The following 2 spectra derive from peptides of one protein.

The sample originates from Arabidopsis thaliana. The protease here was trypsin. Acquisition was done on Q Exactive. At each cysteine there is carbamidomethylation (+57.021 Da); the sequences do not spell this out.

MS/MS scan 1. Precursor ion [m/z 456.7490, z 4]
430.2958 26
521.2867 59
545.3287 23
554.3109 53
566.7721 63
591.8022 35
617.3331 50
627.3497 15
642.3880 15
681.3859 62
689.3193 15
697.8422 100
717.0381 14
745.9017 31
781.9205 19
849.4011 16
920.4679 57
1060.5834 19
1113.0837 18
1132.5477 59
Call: YVAEKYRSQGPDLLGK (0.99)
Labelled peaks:
430.2958 26 y4
521.2867 59 y14 3+
545.3287 23 y5
554.3109 53 y15 3+
566.7721 63 unassigned
591.8022 35 b10 2+
617.3331 50 y11 2+
627.3497 15 unassigned
642.3880 15 y6
681.3859 62 y12 2+
689.3193 15 b12-NH3 2+
697.8422 100 b12 2+
717.0381 14 unassigned
745.9017 31 y13 2+
781.9205 19 unassigned
849.4011 16 unassigned
920.4679 57 unassigned
1060.5834 19 unassigned
1113.0837 18 unassigned
1132.5477 59 unassigned

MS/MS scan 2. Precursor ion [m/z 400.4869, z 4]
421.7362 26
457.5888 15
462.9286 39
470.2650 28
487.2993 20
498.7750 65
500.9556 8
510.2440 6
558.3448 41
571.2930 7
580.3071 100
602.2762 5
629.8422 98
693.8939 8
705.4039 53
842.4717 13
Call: VLKVYGPHFASPKR (0.99)
Labelled peaks:
421.7362 26 y7 2+
457.5888 15 unassigned
462.9286 39 y12 3+
470.2650 28 y8 2+
487.2993 20 y4
498.7750 65 y9 2+
500.9556 8 unassigned
510.2440 6 unassigned
558.3448 41 y5
571.2930 7 y10-H2O 2+
580.3071 100 y10 2+
602.2762 5 unassigned
629.8422 98 y11 2+
693.8939 8 y12 2+
705.4039 53 y6
842.4717 13 y7

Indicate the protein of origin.
Glutathione S-transferase F9 (GSTF9, O80852).

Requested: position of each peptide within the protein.
VLKVYGPHFASPKR (2-15), YVAEKYRSQGPDLLGK (72-87).

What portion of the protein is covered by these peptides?
30/215 residues (14%).